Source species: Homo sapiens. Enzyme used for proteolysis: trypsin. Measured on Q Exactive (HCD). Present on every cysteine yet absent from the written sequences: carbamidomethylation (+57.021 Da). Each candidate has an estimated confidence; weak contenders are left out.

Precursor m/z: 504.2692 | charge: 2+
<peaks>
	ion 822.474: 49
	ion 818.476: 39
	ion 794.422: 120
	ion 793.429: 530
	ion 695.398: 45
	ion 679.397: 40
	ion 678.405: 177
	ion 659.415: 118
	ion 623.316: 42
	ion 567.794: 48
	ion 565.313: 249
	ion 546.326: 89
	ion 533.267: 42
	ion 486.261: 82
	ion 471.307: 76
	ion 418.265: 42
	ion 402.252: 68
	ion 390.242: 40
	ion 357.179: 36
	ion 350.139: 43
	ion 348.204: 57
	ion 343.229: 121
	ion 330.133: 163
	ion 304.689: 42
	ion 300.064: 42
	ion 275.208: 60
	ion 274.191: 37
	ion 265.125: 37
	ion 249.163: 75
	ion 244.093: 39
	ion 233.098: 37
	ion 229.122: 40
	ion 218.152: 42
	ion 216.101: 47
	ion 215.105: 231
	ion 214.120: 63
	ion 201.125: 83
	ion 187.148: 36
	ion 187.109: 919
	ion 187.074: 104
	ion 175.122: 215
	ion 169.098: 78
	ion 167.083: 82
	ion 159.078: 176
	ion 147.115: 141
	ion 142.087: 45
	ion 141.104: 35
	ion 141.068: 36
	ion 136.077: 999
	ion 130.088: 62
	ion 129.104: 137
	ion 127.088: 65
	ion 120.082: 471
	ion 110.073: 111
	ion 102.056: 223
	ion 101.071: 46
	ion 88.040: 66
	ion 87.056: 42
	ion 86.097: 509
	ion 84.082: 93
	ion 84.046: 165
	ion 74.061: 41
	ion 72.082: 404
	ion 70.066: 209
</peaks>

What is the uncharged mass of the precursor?
(m/z − 1.00728) × 2 = 1006.524 Da.

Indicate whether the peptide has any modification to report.
Nope.

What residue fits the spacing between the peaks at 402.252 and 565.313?
The gap is 163.061, which matches tyrosine (Y), residue mass 163.063.

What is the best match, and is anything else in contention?
* DVDLYQVR, firm

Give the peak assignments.
immonium V (72.082) | immonium Q-NH3 (84.046) | immonium L/I (86.097) | a1 (88.040) | immonium Q (101.071) | immonium Y (136.077) | y1 (175.122) | a2 (187.109) | int DL-CO (201.125) | b2 (215.105) | int DL (229.122) | y2 (274.191) | b3 (330.133) | y3 (402.252) | y4 (565.313) | y5 (678.405) | y6 (793.429)

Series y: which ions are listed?
y1, y2, y3, y4, y5 and y6.

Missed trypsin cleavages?
No site was missed.